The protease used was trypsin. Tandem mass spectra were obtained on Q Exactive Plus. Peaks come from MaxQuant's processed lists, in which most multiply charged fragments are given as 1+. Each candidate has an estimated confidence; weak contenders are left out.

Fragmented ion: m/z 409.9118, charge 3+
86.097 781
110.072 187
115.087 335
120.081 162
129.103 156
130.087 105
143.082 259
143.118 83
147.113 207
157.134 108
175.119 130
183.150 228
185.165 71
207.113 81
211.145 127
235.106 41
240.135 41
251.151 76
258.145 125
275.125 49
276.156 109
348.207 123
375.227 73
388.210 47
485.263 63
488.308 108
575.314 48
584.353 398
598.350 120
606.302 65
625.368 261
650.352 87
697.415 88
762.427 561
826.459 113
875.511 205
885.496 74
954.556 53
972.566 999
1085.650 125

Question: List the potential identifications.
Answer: AALPLHHLVEK
How sure: firm, 99%
Other contenders: nothing close

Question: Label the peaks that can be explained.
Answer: y8 at 972.566, imm(L/I) at 86.097, y6 at 762.427, a2 at 115.087, y5 at 625.368, b2 at 143.082, int LP-CO at 183.150, y1 at 147.113, y7 at 875.511, imm(H) at 110.072, y1-H2O at 129.103, int LP at 211.145, y2-H2O at 258.145, y9 at 1085.650, int PLHHL at 598.350, y2 at 276.156, y4 at 488.308, y1-NH3 at 130.087, int PLHHLV at 697.415, int LH at 251.151, y3 at 375.227, int PLHH at 485.263, y8-H2O at 954.556, int HH at 275.125, int LHH at 388.210

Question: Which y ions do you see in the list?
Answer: y1, y2, y3, y4, y5, y6, y7, y8 and y9.

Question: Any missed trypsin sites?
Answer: None.